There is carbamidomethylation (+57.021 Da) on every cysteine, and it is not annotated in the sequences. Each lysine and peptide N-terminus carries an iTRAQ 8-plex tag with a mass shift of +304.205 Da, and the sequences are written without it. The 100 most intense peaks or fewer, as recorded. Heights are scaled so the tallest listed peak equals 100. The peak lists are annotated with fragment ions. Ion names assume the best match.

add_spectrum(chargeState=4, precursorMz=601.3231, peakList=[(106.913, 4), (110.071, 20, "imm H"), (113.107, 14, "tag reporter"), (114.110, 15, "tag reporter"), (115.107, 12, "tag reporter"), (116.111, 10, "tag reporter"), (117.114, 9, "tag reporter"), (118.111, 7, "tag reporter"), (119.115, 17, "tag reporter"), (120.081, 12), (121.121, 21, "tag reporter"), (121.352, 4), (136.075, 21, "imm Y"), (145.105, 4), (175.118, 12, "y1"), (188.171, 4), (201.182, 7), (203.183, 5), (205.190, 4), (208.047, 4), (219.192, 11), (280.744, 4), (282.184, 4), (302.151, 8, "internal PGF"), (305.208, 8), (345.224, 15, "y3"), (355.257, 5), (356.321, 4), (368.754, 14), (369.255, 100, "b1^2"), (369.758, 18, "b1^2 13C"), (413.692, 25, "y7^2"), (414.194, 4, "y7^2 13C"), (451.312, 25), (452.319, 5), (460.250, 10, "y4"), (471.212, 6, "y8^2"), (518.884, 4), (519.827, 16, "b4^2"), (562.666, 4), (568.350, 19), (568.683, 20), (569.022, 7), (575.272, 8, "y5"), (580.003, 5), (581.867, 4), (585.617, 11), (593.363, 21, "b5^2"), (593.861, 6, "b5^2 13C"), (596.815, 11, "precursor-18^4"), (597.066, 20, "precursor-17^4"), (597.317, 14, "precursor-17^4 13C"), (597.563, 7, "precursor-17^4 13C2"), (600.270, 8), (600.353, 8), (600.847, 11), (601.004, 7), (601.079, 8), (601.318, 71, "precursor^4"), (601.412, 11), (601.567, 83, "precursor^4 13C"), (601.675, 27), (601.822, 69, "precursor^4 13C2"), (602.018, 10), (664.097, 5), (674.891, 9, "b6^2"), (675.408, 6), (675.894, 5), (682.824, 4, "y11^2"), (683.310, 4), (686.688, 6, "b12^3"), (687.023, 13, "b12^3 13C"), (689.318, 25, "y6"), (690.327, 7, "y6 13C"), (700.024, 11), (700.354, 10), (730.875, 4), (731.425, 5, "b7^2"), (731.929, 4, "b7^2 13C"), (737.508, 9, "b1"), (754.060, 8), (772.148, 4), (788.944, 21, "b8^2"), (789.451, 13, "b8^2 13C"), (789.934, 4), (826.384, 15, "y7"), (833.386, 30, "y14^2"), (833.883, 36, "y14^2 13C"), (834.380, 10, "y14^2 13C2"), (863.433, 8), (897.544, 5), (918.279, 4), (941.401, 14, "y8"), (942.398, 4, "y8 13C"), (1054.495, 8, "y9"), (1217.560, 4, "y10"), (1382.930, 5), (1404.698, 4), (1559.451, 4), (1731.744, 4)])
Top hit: KPGFFYLDHNDDAVR
How sure: almost certain, 99%
Mods: only the fixed ones
Precursor error: -0.3 ppm
Intensity explained: 70%
Bond coverage: 11 of 14
Protein match: NAD(P) transhydrogenase, mitochondrial (PHATRDRAFT_23552, B7GC36)
Position in protein: 394-408
Species: Phaeodactylum tricornutum
Residues whose order the peaks leave open: P2-F4, A13-V14

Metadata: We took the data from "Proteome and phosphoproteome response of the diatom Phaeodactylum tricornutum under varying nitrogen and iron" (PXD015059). Species sampled: Phaeodactylum tricornutum. Recorded for this sample: material: cells. Peptides were produced with trypsin as the protease. Spectra were acquired on LTQ Orbitrap Velos.